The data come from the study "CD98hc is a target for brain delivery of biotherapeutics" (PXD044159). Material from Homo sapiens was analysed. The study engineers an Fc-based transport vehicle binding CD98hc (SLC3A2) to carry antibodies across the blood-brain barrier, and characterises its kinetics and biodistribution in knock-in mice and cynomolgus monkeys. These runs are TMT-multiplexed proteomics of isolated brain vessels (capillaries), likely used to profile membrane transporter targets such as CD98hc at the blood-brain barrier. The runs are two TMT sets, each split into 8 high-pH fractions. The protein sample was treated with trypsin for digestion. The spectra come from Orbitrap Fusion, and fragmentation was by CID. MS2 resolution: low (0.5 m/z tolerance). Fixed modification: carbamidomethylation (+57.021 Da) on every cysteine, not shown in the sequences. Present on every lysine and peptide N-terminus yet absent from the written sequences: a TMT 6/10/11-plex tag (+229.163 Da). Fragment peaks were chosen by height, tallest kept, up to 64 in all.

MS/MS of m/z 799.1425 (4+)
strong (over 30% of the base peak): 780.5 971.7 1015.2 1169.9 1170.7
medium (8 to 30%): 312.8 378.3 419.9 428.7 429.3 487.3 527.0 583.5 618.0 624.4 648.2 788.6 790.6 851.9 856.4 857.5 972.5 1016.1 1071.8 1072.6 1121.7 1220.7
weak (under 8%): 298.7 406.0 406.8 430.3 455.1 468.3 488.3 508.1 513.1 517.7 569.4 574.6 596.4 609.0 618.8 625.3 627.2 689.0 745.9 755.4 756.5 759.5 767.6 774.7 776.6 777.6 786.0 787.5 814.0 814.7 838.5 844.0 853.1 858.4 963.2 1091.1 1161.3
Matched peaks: {"312.8": "b4^2+", "378.3": "b5^2+", "428.7": "b6^2+", "487.3": "b3", "488.3": "b3 M+1", "527.0": "b8^2+", "583.5": "b9^2+", "624.4": "b4", "625.3": "b4 M+1", "648.2": "y5", "689.0": "y11^2+", "755.4": "b5", "756.5": "b5 M+1", "780.5": "y20^3+", "838.5": "b6-H2O", "856.4": "b6", "857.5": "b6 M+1", "971.7": "y16^2+", "1015.2": "y17^2+", "1071.8": "y18^2+", "1169.9": "y20^2+"}
Ranking:
1. SLGHMTPVLSPQNLLSCDTHQQQGCR, confident
Mods: only the fixed ones
Chemical formula: C129[13C]4H218N41[15N]O43S3
Theoretical neutral mass: 3192.5430 Da
Precursor mass error: -0.6 ppm
Matched intensity: 55%
Bonds covered: 9 of 25
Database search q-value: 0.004
Source protein: Tubulointerstitial nephritis antigen-like (TINAGL1, Q9GZM7)
Location: 246-271
Taxon: Homo sapiens
Precursor neutral mass: 3192.541 Da
Peptide ends: one end was not made by the enzyme
Stretches of unproven order: S1-G3, P7-V8, P11-L15, S16-Q21, Q22-R26